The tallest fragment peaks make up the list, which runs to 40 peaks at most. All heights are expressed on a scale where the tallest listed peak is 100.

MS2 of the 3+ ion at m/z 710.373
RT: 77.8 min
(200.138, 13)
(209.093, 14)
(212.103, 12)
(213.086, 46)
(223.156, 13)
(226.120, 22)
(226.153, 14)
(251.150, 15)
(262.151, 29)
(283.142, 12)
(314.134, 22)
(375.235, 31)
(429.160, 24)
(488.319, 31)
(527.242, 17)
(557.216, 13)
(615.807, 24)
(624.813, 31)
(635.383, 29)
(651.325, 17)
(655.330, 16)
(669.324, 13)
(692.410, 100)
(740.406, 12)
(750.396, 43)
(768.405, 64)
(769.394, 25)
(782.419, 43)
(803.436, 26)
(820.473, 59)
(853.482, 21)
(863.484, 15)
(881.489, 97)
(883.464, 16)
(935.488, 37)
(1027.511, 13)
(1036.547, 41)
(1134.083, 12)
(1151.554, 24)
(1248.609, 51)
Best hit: VPFHSSLLPDTDQGFLLSR
Estimated probability: 0.99
Could also be: n/a
Mods: none
Calculated mass: 2128.0953 Da
Share of listed intensity explained: 75%
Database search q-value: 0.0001
Taxon: Mus musculus
Precursor neutral mass: 2128.097 Da
Peak annotations: internal PD = 213.086 | y2 = 262.151 | internal PDT = 314.134 | y3 = 375.235 | internal PDTD = 429.160 | y4 = 488.319 | internal PDTDQ = 557.216 | y11-18^2 = 615.807 | y11^2 = 624.813 | y5 = 635.383 | b6 = 655.330 | y6 = 692.410 | a7 = 740.406 | b7-18 = 750.396 | b7 = 768.405 | y7-17 = 803.436 | y7 = 820.473 | b8-18 = 863.484 | b8 = 881.489 | y8 = 935.488 | y9 = 1036.547 | y10 = 1151.554 | y11 = 1248.609

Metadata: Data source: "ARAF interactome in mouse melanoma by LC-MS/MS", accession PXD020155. The sample under study is from Mus musculus. Sample details: strain: NRAS-mutated mouse melanoma cells; material: cultured melanoma cells; medium: HAM F-12 with 10% fetal bovine serum; extract: anti-ARAF immunoprecipitation, on-bead tryptic digest. Proteolytic enzyme: trypsin. Fragmentation: HCD; instrument: Q Exactive HF-X.